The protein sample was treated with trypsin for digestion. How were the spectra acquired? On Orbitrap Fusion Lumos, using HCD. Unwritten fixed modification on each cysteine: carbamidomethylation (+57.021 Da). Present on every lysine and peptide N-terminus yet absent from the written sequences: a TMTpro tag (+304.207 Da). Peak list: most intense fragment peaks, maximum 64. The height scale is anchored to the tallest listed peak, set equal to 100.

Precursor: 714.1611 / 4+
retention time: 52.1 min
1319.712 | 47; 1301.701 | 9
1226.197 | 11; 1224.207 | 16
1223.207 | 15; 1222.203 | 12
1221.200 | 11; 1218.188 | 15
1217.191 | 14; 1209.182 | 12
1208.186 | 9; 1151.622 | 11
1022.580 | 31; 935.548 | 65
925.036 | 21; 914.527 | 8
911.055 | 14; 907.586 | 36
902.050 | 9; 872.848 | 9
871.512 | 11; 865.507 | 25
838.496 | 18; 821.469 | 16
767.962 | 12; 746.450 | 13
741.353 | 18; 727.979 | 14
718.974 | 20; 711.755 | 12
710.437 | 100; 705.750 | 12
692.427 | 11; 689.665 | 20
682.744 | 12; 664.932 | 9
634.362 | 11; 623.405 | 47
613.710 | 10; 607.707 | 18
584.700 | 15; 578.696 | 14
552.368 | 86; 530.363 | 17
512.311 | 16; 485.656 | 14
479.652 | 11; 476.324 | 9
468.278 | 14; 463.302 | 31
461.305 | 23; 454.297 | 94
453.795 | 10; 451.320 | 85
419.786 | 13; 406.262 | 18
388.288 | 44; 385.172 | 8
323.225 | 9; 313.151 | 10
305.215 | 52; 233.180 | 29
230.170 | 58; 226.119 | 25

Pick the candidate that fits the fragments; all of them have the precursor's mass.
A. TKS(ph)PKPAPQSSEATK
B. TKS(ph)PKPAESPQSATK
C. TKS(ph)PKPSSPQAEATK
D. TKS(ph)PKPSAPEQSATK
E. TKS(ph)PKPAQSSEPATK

Candidate B.

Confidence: 99%
Fragment annotation: y1 = 451.320 | y2 = 552.368 | y3 = 623.405 | y4 = 710.437 | y5 = 838.496 | y6 = 935.548 | y6^2+ = 468.278 | y7 = 1022.580 | y8 = 1151.622 | y10 = 1319.712 | y12^2+ = 925.036 | b1 = 406.262 | b2^2+ = 419.786 | b5^2+ = 767.962 | b5^3+ = 512.311 | y4-18 = 692.427 | y5-17 = 821.469 | y10-18 = 1301.701 | b3-98 = 907.586 | b3-98^2+ = 454.297 | b5-98^2+ = 718.974 | b9-98^2+ = 911.055 | prec-98^4+ = 689.665 | internal PQ = 226.119 | internal SPQ = 313.151 | internal PAES = 385.172 | internal PK = 530.363 | internal PKPAES = 914.527 | whole tag = 305.215